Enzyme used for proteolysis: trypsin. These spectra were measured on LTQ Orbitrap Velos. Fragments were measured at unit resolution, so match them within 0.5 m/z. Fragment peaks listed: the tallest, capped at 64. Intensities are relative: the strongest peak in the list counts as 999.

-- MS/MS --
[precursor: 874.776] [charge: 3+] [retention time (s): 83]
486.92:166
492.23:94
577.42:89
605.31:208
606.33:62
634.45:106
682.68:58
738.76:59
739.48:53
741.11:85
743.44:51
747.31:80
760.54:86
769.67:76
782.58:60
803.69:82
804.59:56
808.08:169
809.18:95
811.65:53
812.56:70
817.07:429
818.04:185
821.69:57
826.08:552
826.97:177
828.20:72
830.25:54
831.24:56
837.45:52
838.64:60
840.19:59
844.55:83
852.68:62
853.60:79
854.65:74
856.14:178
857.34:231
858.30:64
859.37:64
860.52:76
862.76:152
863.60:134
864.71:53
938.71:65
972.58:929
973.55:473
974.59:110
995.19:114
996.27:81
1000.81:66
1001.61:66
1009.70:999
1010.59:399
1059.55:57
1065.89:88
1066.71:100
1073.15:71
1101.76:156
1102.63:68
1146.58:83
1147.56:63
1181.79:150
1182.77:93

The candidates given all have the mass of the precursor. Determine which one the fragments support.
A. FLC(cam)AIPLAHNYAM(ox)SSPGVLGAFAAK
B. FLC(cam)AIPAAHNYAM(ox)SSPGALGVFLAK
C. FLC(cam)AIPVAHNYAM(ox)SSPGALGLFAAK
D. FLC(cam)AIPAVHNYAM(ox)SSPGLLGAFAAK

B

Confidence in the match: 0.99
Annotation:
y20^2+: 1009.70
y10: 972.58
b15^2+ or y24^3+: 826.08
y10 isotope: 973.55
b15-H2O^2+: 817.07
b5: 605.31
y10^2+: 486.92
y22^2+: 1101.76
y23^2+: 1181.79
b19^2+: 995.19
y6: 634.45
b4: 492.23
y5: 577.42
b8: 844.55
y12 or b22^2+: 1146.58
b21^2+: 1073.15
b5 isotope: 606.33
b13^2+: 738.76
y11: 1059.55